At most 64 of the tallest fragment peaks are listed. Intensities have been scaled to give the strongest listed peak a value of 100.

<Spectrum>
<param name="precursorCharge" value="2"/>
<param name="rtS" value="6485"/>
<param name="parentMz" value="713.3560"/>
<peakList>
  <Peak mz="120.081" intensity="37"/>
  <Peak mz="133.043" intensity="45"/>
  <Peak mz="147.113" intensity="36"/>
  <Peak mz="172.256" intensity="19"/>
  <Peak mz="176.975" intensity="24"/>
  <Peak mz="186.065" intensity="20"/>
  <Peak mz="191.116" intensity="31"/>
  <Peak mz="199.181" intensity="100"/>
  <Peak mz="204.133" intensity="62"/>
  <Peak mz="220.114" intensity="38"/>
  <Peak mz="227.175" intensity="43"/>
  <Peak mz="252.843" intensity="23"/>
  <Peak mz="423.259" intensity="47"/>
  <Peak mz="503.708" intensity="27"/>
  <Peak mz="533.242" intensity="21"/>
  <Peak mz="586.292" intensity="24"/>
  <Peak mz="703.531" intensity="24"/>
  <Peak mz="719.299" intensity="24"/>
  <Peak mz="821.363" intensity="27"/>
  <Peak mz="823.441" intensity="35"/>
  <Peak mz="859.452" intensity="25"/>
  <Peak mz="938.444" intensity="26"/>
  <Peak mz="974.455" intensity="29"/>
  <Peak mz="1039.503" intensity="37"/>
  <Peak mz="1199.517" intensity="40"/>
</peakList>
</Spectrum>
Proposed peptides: {"ILC[Carbamidomethyl]TDGTANYLGK": "high, 99%"}
Mods: carbamidomethylation on C3; Chemical formula: C61H100N16O21S; Precursor mass error: +0.3 ppm; Protein: Carbamoyl phosphate synthase arginine-specific large chain, chloroplastic (LOC112275723, A0A2K1L282); Location: 1127-1139; Neutral mass: 1424.697 Da; Residues whose order the peaks leave open: G6-L11
Explained peaks: 147.113 is y1+; 204.133 is y2+; 823.441 is y8+; 938.444 is y9+; 1039.503 is y10+; 1199.517 is y11+; 227.175 is b2+; 199.181 is a2+; 133.043 is immonium C(cam)

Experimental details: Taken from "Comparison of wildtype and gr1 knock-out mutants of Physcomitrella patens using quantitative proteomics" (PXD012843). The sample was sourced from Physcomitrium patens. The study asks how loss of the plastid/mitochondrial glutathione reductase GR1 affects the moss proteome and redox balance. Wild-type background (redox sensor line) and gr1 knockout protonema were metabolically labelled with 15N and mixed, under low light or after 1 h of high light, with one label swap per light condition. enzyme=trypsin. Peptides were fragmented with HCD and the spectra were recorded on Q Exactive.